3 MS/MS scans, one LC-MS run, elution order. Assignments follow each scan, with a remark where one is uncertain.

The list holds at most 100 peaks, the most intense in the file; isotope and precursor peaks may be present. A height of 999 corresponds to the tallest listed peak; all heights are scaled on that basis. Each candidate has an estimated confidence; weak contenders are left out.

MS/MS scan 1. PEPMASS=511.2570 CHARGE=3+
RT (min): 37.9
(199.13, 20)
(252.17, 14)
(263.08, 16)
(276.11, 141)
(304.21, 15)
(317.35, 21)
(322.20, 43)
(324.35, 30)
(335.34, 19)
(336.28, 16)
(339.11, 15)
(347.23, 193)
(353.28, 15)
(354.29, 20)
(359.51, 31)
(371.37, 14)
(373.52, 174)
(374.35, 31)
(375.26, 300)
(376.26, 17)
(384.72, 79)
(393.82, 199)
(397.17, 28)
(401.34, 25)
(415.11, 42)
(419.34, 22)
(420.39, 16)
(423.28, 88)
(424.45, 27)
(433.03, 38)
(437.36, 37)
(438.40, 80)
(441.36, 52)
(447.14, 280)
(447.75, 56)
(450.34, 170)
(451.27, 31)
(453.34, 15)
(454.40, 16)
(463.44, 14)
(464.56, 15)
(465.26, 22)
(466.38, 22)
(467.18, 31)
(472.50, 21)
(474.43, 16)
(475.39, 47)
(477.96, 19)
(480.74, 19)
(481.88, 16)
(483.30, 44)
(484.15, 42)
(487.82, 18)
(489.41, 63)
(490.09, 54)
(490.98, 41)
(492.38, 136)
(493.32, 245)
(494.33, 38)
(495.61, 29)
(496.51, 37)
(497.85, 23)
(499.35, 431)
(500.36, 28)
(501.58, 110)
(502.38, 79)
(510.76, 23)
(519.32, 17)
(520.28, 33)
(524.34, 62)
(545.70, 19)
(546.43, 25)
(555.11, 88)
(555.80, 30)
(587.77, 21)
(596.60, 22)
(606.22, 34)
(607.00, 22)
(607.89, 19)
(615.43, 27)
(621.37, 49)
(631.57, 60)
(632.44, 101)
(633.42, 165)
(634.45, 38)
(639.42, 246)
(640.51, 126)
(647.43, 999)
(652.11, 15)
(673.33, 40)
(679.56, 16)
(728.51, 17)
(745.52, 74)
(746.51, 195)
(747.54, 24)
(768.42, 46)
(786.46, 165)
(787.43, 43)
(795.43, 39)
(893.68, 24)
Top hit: N[+0.9840]HPGLLLM[+15.9949]DTTFR, probability 0.95
Modified residues: deamidation on N1 and oxidation on M8
Molecular formula: C67H106N18O21S
Stretches of unproven order: N1-L5, T11-R13
Peak labels: 393.82 is y(6)++, 423.28 is y(3), 424.45 is y(3) M+1, 447.14 is b(8)++, 450.34 is y(7)++, 492.38 is a(5), 520.28 is b(5), 524.34 is y(4), 615.43 is b(6)-H2O, 621.37 is y(5)-H2O, 633.42 is b(6), 634.45 is b(6) M+1, 639.42 is y(5), 746.51 is b(7), 747.54 is b(7) M+1, 786.46 is y(6), 787.43 is y(6) M+1

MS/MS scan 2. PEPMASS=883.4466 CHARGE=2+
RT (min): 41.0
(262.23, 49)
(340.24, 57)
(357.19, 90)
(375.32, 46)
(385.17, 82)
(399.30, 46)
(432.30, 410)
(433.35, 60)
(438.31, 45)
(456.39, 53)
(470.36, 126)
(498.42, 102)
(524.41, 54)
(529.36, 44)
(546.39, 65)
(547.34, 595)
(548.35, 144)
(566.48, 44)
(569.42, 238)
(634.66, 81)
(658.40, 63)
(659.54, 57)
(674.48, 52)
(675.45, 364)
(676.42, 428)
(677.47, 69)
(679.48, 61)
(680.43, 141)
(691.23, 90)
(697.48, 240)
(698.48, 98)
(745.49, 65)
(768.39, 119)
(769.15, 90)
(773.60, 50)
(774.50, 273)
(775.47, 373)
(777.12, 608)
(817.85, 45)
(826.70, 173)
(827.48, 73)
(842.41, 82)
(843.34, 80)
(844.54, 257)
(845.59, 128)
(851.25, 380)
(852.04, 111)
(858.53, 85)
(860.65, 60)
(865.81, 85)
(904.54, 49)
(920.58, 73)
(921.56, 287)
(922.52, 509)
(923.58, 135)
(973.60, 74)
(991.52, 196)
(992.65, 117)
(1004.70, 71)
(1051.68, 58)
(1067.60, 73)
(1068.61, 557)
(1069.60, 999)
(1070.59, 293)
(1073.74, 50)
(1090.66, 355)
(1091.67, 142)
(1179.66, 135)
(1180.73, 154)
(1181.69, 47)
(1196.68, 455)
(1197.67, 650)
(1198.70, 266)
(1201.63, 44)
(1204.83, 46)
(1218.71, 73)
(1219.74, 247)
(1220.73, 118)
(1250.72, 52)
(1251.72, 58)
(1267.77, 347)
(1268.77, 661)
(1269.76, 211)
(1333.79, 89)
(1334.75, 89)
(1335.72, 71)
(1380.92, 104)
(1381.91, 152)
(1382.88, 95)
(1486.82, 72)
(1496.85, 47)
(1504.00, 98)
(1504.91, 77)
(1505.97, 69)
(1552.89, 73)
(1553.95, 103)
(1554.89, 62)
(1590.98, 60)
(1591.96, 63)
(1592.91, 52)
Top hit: IVGDLAQFM[+15.9949]VQ[+0.9840]N[+0.9840]GLSR, probability 0.95
Modified residues: oxidation on M9, deamidation on Q11 and deamidation on N12
Molecular formula: C76H124N20O26S
Stretches of unproven order: I1-V2, S15-R16
Peak labels: 262.23 is y(2), 375.32 is y(3), 385.17 is b(4), 432.30 is y(4), 433.35 is y(4) M+1, 470.36 is a(5), 498.42 is b(5), 529.36 is y(5)-H2O, 547.34 is y(5), 548.35 is y(5) M+1, 569.42 is b(6), 658.40 is y(6)-H2O, 676.42 is y(6), 677.47 is y(6) M+1, 679.48 is b(7)-H2O, 680.43 is b(7)-NH3, 697.48 is b(7), 698.48 is b(7) M+1, 775.47 is y(7), 844.54 is b(8), 845.59 is b(8) M+1, 904.54 is y(8)-H2O, 922.52 is y(8), 923.58 is y(8) M+1, 973.60 is b(9)-H2O, 991.52 is b(9), 992.65 is b(9) M+1, 1051.68 is y(9)-H2O, 1069.60 is y(9), 1070.59 is y(9) M+1, 1073.74 is b(10)-NH3, 1090.66 is b(10), 1091.67 is b(10) M+1, 1179.66 is y(10)-H2O, 1197.67 is y(10), 1198.70 is y(10) M+1, 1201.63 is b(11)-H2O, 1219.74 is b(11), 1220.73 is b(11) M+1, 1250.72 is y(11)-H2O, 1251.72 is y(11)-NH3, 1268.77 is y(11), 1269.76 is y(11) M+1, 1334.75 is b(12), 1335.72 is b(12) M+1, 1381.91 is y(12), 1382.88 is y(12) M+1, 1486.82 is b(14)-H2O, 1496.85 is y(13), 1553.95 is y(14), 1554.89 is y(14) M+1

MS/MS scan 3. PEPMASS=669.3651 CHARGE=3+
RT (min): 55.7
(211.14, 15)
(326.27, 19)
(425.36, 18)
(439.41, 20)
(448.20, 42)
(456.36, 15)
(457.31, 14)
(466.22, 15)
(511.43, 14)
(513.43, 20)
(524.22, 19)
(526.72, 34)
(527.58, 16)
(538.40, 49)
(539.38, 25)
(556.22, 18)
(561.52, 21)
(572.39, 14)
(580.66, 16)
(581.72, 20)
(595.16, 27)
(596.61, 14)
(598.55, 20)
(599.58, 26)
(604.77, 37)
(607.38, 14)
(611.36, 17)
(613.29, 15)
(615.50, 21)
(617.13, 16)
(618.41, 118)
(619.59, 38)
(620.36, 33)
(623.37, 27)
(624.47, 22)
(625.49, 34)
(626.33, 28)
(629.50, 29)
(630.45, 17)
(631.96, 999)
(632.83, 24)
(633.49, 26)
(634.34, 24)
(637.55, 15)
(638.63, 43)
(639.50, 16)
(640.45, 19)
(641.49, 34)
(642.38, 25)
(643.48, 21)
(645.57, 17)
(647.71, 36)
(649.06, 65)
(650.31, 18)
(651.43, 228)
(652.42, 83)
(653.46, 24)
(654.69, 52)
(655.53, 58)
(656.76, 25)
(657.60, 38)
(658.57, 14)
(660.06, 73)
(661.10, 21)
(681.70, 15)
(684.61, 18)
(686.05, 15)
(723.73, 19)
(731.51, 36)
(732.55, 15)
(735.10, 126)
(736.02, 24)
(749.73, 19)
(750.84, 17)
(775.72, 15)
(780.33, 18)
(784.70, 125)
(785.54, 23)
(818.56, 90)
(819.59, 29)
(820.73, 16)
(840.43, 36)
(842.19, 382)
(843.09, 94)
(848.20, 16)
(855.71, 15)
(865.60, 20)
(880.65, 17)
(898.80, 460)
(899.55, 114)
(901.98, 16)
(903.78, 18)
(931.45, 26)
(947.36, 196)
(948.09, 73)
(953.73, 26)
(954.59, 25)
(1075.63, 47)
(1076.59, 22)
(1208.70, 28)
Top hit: no confident match

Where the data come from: Taxon: Homo sapiens. Digestion: trypsin. Fragment m/z values are accurate only to about 0.5.